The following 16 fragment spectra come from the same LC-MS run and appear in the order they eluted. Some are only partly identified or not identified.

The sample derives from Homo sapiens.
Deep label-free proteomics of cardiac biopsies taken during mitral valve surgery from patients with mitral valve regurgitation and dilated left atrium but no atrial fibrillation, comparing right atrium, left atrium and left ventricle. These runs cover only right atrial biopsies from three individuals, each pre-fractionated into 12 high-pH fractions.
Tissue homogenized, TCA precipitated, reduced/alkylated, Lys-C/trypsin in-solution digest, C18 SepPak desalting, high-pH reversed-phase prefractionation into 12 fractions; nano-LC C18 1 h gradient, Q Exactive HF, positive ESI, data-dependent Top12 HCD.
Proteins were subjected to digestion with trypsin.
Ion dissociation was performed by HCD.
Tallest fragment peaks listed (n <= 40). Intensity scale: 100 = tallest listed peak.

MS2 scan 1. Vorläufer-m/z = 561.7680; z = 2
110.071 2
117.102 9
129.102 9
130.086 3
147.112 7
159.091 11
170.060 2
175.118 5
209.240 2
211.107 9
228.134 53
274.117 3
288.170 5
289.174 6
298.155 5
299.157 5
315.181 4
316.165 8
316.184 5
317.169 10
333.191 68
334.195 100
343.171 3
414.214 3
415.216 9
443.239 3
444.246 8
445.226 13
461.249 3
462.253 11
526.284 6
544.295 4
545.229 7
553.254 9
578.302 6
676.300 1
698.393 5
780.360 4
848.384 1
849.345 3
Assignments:
175.118: y1
578.302: y4
780.360: y6
343.171: b3
545.229: b5
849.345: b7
676.300: y5-17
553.254: parent-17^2
159.091: imm(W)
Peptide: RADSDNW[Trp->Kynurenin]VR 35%

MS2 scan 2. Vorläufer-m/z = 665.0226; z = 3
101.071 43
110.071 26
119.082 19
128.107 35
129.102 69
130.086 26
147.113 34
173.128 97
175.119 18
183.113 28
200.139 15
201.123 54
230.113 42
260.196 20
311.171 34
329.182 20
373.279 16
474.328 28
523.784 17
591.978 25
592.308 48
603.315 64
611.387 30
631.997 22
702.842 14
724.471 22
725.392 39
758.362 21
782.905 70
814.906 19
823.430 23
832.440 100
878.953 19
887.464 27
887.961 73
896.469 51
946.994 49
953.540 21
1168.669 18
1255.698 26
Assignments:
147.113: y1
260.196: y2
373.279: y3
474.328: y4
611.387: y5
724.471: y6
953.540: y8
1168.669: y10
1255.698: y11
725.392: y13^2
782.905: y14^2
832.440: y15^2
896.469: y16^2
946.994: y17^2
201.123: b2
329.182: b3
129.102: y1-18
130.086: y1-17
823.430: y15-18^2
887.464: y16-18^2
887.961: y16-17^2
183.113: b2-18
311.171: b3-18
173.128: a2
230.113: int. TQ
101.071: imm(Q)
110.071: imm(H)
Peptide: VTQVDGHSSKNDIHTLLK selected as M+1 99%
Cleavages seen: 14 of 17
Species: Homo sapiens

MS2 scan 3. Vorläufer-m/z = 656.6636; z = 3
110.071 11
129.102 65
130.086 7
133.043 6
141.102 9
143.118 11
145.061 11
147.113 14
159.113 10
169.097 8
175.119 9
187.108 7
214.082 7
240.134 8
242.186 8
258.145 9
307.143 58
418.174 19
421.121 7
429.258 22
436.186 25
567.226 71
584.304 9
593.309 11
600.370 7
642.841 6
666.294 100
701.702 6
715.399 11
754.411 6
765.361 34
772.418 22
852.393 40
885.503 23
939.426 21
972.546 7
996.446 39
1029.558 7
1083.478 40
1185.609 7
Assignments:
147.113: y1
307.143: y2
436.186: y3
567.226: y4
666.294: y5
765.361: y6
852.393: y7
939.426: y8
996.446: y9
1083.478: y10
242.186: b2
600.370: b5
715.399: b6
772.418: b7
885.503: b8
1029.558: b10
129.102: y1-18
130.086: y1-17
418.174: y3-18
754.411: b7-18
1185.609: b12-18
593.309: b12-18^2
642.841: b13-18^2
145.061: int. SG
159.113: int. SV-28
169.097: int. SV-18
187.108: int. SV
240.134: int. KE-18
258.145: int. KE
421.121: int. MEC[Carbamidomethyl]
133.043: imm(C(cam))
Peptide: KLKETN[Deamidated]GLSGSSVVMEC[Carbamidomethyl]K 75%

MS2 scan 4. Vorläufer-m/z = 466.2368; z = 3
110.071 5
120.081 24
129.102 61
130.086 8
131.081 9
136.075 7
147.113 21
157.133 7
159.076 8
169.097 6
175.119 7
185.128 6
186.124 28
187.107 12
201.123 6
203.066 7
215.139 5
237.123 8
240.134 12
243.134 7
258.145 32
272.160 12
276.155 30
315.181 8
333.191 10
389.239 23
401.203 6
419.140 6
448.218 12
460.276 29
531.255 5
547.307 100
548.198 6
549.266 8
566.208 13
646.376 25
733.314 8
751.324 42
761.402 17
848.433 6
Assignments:
147.113: y1
276.155: y2
389.239: y3
460.276: y4
547.307: y5
646.376: y6
761.402: y7
848.433: y8
186.124: b2
333.191: b3
448.218: b4
549.266: b5
751.324: b7
129.102: y1-18
130.086: y1-17
258.145: y2-18
169.097: b2-17
315.181: b3-18
531.255: b5-18
733.314: b7-18
131.081: int. SA-28
157.133: int. AI-28
159.076: int. SA
185.128: int. AI
187.107: int. VS
203.066: int. SD
215.139: int. IE-28
243.134: int. IE
272.160: int. SAI
401.203: int. SAIE
419.140: int. N[Deamidated]TSD
120.081: imm(F)
Peptide: GKFN[Deamidated]TSDVSAIEK 99%
Cleavages seen: 11 of 12
Species: Homo sapiens

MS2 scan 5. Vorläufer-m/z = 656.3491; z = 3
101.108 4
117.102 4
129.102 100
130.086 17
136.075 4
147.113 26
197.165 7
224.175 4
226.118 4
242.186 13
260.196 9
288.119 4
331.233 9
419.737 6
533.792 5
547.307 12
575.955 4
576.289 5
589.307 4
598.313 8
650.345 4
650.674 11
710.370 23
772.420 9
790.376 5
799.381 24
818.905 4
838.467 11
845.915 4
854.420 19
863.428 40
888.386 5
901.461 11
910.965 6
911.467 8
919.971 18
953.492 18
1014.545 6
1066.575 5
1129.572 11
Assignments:
147.113: y1
260.196: y2
953.492: y9
1066.575: y10
533.792: y10^2
919.971: y16^2
901.461: b7
1014.545: b8
854.420: b15^2
910.965: b16^2
129.102: y1-18
130.086: y1-17
242.186: y2-18
911.467: y16-17^2
845.915: b15-17^2
101.108: a1
650.345: parent-18^3
650.674: parent-17^3
Peptide: KQ[Deamidated]WLKESISDVGFGMLK 55%; or KIETLKETTNSM[Oxidation]VESIK 20%

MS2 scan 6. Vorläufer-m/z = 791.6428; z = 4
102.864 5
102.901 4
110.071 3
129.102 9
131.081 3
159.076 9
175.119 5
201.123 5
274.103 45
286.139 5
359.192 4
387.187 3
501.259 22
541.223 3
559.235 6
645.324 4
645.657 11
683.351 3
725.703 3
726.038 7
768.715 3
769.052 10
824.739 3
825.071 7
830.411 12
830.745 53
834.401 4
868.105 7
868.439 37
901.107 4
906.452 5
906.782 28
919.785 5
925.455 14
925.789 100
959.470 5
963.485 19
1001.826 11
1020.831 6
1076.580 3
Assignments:
175.119: y1
501.259: y9^2
645.324: y17^3
725.703: y19^3
768.715: y20^3
830.411: y22^3
868.105: y23^3
906.452: y24^3
925.455: y25^3
159.076: b2
274.103: b3
387.187: b4
559.235: b6
919.785: b26^3
541.223: b6-18
131.081: a2
359.192: a4
286.139: int. GDL
110.071: imm(H)
645.657: y17^3 isotope
726.038: y19^3 isotope
769.052: y20^3 isotope
830.745: y22^3 isotope
868.439: y23^3 isotope
906.782: y24^3 isotope
925.789: y25^3 isotope
Peptide: TGDLGDINAEQLPGREHLNEPGTREGQTR selected as M+3 85%
Cleavages seen: 12 of 28
Species: Homo sapiens

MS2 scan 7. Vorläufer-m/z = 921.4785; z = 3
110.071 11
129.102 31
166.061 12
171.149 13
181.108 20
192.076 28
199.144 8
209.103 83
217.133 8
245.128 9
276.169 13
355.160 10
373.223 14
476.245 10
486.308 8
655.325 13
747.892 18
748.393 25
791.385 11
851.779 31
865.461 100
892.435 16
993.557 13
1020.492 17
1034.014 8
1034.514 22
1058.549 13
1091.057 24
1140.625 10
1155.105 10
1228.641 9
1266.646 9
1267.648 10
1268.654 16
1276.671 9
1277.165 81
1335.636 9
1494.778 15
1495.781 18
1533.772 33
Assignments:
655.325: y6
865.461: y8
993.557: y9
1140.625: y10
1494.778: y13
747.892: y13^2
1034.014: y18^2
1276.671: y22^2
209.103: b2
1266.646: b11
1267.648: y22-18^2
181.108: a2
355.160: int. EPQ
373.223: int. PFK
486.308: int. PFKI
110.071: imm(H)
748.393: y13^2 isotope
1034.514: y18^2 isotope
1277.165: y22^2 isotope
1495.781: y13 isotope
Peptide: AHPFKINLESEPQEFKPIGTAHNR selected as M+2 55%; or AHPFKIN[Deamidated]LESEPQEFKPIGTAHNR selected as M+1 30%

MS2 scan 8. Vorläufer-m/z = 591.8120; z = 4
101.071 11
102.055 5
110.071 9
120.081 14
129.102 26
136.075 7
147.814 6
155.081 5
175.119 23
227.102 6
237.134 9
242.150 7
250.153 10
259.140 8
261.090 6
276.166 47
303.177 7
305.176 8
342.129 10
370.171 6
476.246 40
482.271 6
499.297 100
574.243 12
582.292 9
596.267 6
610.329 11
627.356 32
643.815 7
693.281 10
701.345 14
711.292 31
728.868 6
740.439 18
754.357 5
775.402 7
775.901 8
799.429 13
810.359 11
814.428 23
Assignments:
175.119: y1
303.177: y2
499.297: y4
250.153: y4^2
627.356: y5
740.439: y6
775.402: y15^2
701.345: b6
814.428: b7
482.271: y4-17
610.329: y5-17
476.246: b9-17^2
155.081: int. PG
227.102: int. PE
242.150: int. QL
342.129: int. PED
370.171: int. PGTGG
101.071: imm(Q)
102.055: imm(E)
775.901: y15^2 isotope
Peptide: VKEESQLPGTGGPEDVLQPVQR selected as M+1 90%
Cleavages seen: 7 of 21
Species: Homo sapiens

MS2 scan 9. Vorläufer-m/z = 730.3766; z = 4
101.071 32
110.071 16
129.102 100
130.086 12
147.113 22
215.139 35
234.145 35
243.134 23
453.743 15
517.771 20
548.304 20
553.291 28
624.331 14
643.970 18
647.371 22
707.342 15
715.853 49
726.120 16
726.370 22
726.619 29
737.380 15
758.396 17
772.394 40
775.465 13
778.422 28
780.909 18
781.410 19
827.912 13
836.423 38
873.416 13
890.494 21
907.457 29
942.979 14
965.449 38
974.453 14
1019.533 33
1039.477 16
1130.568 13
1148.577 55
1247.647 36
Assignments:
147.113: y1
234.145: y2
548.304: y5
647.371: y6
775.465: y7
890.494: y8
1019.533: y9
1148.577: y10
1247.647: y11
624.331: y11^2
907.457: y16^2
942.979: y17^2
778.422: b7
453.743: b8^2
517.771: b9^2
553.291: b10^2
715.853: b13^2
772.394: b14^2
836.423: b15^2
129.102: y1-18
130.086: y1-17
1130.568: y10-18
707.342: b13-17^2
827.912: b15-17^2
726.120: parent-17^4
101.071: imm(Q)
110.071: imm(H)
726.370: parent-17^4 isotope
726.619: parent-17^4 2nd isotope
Peptide: KALQEAHQQALD[Dehydrated]DLQVEEDKVNSLSK 45%; or KALQEAHQQALDD[Dehydrated]LQVEEDKVNSLSK 45%
Species: Homo sapiens

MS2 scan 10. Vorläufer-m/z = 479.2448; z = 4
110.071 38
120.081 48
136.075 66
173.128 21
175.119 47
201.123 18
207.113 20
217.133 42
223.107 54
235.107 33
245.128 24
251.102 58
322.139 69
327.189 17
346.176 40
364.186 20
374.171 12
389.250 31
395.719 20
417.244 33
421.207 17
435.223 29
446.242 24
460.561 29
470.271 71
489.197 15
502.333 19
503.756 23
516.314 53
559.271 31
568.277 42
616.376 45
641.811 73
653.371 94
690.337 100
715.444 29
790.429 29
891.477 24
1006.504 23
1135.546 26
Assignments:
175.119: y1
417.244: y3
516.314: y4
653.371: y5
327.189: y5^2
790.429: y6
395.719: y6^2
891.477: y7
446.242: y7^2
1006.504: y8
503.756: y8^2
1135.546: y9
568.277: y9^2
641.811: y10^2
690.337: y11^2
460.561: y11^3
201.123: b2
364.186: b3
435.223: b4
559.271: y9-18^2
346.176: b3-18
173.128: a2
207.113: int. YA-28
217.133: int. PF-28
223.107: int. SY-28
235.107: int. YA
245.128: int. PF
251.102: int. SY
322.139: int. SYA
374.171: int. PFE
421.207: int. SYAV
489.197: int. PFED
110.071: imm(H)
120.081: imm(F)
136.075: imm(Y)
Peptide: ISYAVPFEDTHHVLER selected as M+1 99%
Cleavages seen: 13 of 15
Species: Homo sapiens

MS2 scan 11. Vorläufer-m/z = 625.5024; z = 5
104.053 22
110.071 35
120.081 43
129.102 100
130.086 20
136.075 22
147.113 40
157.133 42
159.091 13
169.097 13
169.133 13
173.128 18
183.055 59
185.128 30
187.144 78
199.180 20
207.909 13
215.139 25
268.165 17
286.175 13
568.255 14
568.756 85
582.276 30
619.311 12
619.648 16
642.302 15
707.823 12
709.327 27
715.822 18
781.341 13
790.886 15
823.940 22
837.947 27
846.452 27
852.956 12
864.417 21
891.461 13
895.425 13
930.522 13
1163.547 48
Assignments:
147.113: y1
709.327: y5
895.425: y7
1163.547: y10
582.276: y10^2
185.128: b2
286.175: b3
129.102: y1-18
130.086: y1-17
268.165: b3-18
157.133: a2
104.053: imm(M)
110.071: imm(H)
120.081: imm(F)
136.075: imm(Y)
Peptide: LATLMSTEEGRPHFELM[Oxidation]PGNSVYHFDK selected as M+1 35%; or LATLM[Oxidation]STEEGRPHFELMPGNSVYHFDK selected as M+1 25%

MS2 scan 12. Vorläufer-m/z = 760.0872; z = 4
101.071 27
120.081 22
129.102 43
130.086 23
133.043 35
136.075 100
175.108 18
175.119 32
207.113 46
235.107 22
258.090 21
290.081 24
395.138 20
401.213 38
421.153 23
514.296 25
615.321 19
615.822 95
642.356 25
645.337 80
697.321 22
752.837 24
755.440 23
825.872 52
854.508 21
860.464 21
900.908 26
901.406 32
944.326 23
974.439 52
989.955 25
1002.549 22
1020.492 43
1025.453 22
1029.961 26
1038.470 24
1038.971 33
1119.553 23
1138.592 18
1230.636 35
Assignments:
175.119: y1
645.337: y5
860.464: y7
1020.492: y8
1119.553: y9
697.321: y11^2
825.872: y13^2
989.955: y16^2
235.107: b2
395.138: b3
944.326: b7
752.837: y12-17^2
207.113: a2
258.090: int. PC[Carbamidomethyl]
290.081: int. C[Carbamidomethyl]E
421.153: int. PC[Carbamidomethyl]Y
101.071: imm(Q)
133.043: imm(C(cam))
136.075: imm(Y)
Peptide: AYC[Carbamidomethyl]EPC[Carbamidomethyl]YINTLEQC[Carbamidomethyl]NVC[Carbamidomethyl]SKPIMER selected as M+2 90%
Cleavages seen: 11 of 23
Species: Homo sapiens

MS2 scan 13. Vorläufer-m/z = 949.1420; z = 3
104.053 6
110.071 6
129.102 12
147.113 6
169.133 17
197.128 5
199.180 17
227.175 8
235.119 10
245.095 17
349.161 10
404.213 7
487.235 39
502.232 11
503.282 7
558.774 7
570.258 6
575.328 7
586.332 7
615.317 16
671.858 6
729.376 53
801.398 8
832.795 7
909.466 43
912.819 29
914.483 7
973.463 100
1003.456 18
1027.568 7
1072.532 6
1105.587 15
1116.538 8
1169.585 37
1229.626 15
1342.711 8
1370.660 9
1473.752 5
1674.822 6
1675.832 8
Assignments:
147.113: y1
404.213: y3
503.282: y4
729.376: y6
973.463: y8
487.235: y8^2
1072.532: y9
1169.585: y10
1370.660: y12
227.175: b2
575.328: b5
914.483: b9
1027.568: b10
1229.626: b12
615.317: b12^2
1342.711: b13
671.858: b13^2
1473.752: b14
1674.822: b16
129.102: y1-18
909.466: y8-64
1105.587: y10-64
199.180: a2
169.133: int. PV-28
197.128: int. PV
235.119: int. PH
245.095: int. PM[Oxidation]
349.161: int. PHN
570.258: int. PM[Oxidation]PEV
104.053: imm(M)
110.071: imm(H)
1675.832: b16 isotope
Peptide: LIPHNPNAGLSDLMSNPVPM[Oxidation]PEVQEK selected as M+2 95%
Cleavages seen: 14 of 25
Species: Homo sapiens

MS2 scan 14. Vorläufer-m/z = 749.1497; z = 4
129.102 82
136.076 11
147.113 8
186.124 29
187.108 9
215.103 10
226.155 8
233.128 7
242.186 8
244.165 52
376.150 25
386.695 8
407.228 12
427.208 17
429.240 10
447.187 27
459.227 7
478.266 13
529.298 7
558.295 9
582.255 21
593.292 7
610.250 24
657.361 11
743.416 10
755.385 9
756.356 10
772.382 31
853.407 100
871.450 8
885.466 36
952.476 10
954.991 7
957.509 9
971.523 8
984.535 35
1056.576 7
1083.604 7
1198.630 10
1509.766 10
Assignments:
147.113: y1
244.165: y2
407.228: y3
478.266: y4
593.292: y5
756.356: y6
853.407: y7
427.208: y7^2
952.476: y8
1509.766: y13
755.385: y13^2
954.991: y17^2
242.186: b2
529.298: b5
657.361: b6
772.382: b7
386.695: b7^2
885.466: b8
984.535: b9
1083.604: b10
1198.630: b11
129.102: y1-18
226.155: y2-18
186.124: int. GK
187.108: int. VD-28
215.103: int. VD
376.150: int. PYD
447.187: int. PYDA
459.227: int. PLTM[Oxidation]
558.295: int. PLTM[Oxidation]V
610.250: int. PYDAY
136.076: imm(Y)
Peptide: IKTADQDLVVDVGKPLTM[Oxidation]VVPYDAYPK selected as M+2 95%
Cleavages seen: 17 of 26
Species: Homo sapiens

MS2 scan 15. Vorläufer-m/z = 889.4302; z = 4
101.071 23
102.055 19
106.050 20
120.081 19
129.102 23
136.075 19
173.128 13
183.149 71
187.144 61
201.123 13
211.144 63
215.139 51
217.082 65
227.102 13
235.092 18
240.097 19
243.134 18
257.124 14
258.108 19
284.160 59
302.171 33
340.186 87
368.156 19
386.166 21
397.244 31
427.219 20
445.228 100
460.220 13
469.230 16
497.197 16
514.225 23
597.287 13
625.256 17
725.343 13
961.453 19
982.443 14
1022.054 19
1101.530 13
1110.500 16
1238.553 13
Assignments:
106.050: y1
235.092: y2
445.228: y4
215.139: b2
302.171: b3
217.082: y2-18
427.219: y4-18
284.160: b3-18
397.244: b4-18
187.144: a2
173.128: int. LS-28
183.149: int. LP-28
201.123: int. LS
211.144: int. LP
227.102: int. PE
240.097: int. EQ-18
243.134: int. EL
257.124: int. QQ
258.108: int. EQ
340.186: int. LPE
368.156: int. EQQ-18
386.166: int. EQQ
460.220: int. QM[Oxidation]LA
469.230: int. PELE
514.225: int. EQQQ
597.287: int. PELEQ
725.343: int. PELEQQ
101.071: imm(Q)
102.055: imm(E)
Peptide: TLSLPELEQQQEQQQEQQQEQVQM[Oxidation]LAPLES selected as M+1 55%

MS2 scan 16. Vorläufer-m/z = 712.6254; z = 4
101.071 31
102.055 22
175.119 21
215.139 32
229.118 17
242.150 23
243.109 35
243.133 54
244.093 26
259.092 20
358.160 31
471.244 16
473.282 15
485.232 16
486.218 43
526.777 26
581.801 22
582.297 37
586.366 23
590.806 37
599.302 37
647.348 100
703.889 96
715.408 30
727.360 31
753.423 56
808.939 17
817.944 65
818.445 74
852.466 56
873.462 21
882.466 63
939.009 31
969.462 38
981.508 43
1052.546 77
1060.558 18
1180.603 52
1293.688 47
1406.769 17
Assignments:
175.119: y1
473.282: y4
586.366: y5
715.408: y6
852.466: y7
981.508: y8
1052.546: y9
526.777: y9^2
1180.603: y10
590.806: y10^2
1293.688: y11
647.348: y11^2
1406.769: y12
703.889: y12^2
753.423: y13^2
817.944: y14^2
882.466: y15^2
939.009: y16^2
243.133: b2
358.160: b3
486.218: b4
599.302: b5
727.360: b6
969.462: b9
581.801: y10-18^2
582.297: y10-17^2
808.939: y14-18^2
873.462: y15-18^2
215.139: a2
229.118: int. EV
242.150: int. QL
243.109: int. QGG
244.093: int. DQ
259.092: int. EE
471.244: int. LEEV
485.232: int. DQLQ
101.071: imm(Q)
102.055: imm(E)
818.445: y14^2 isotope
Peptide: LEDQLQGGQLEEVILQAEHELNLAR selected as M+2 99%
Cleavages seen: 19 of 24
Species: Homo sapiens